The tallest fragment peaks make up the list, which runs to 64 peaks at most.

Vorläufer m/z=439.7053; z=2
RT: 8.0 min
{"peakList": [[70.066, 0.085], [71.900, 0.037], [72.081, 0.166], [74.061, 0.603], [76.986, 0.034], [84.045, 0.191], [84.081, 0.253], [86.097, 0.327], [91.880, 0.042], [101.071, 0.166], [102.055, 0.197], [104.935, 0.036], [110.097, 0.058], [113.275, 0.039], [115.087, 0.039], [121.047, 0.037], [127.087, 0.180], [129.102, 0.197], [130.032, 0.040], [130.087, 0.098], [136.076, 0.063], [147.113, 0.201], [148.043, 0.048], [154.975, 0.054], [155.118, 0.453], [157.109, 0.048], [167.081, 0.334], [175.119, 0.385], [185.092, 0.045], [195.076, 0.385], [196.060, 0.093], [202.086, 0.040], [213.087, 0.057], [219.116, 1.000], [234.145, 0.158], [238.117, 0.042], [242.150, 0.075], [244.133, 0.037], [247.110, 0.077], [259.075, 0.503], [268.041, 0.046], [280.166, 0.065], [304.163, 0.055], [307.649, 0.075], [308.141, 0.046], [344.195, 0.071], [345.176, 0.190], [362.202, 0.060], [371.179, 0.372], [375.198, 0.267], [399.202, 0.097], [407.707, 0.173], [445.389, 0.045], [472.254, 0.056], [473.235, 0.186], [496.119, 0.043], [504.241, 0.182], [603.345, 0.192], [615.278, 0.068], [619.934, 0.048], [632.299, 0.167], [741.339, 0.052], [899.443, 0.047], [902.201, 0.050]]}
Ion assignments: 175.119 = y1 +R, 304.163 = y2 +E, 375.198 = y3 +A, 504.241 = y4 +E, 632.299 = y5 +Q, 247.110 = b2 +M[Oxidation]V, 157.109 = y1-H2O, 615.278 = y5-NH3, 307.649 = y5-H2O++, 308.141 = y5-NH3++, 219.116 = a2, 407.707 = precursor-CH4SO++, 72.081 = imm V, 84.045 = imm E-H2O, 101.071 = imm Q, 102.055 = imm E
Leading candidate: M[Oxidation]VQEAER, probability 0.99
Molecular formula: C34H59N11O14S
Monoisotopic mass: 877.3964 Da
Protein: Heat shock-related 70 kDa protein 2 (HSPA2, P54652)
Species: Homo sapiens
Precursor neutral mass: 877.396 Da

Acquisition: The sample material stems from Homo sapiens. The protease here was trypsin. Setup: Q Exactive HF, HCD.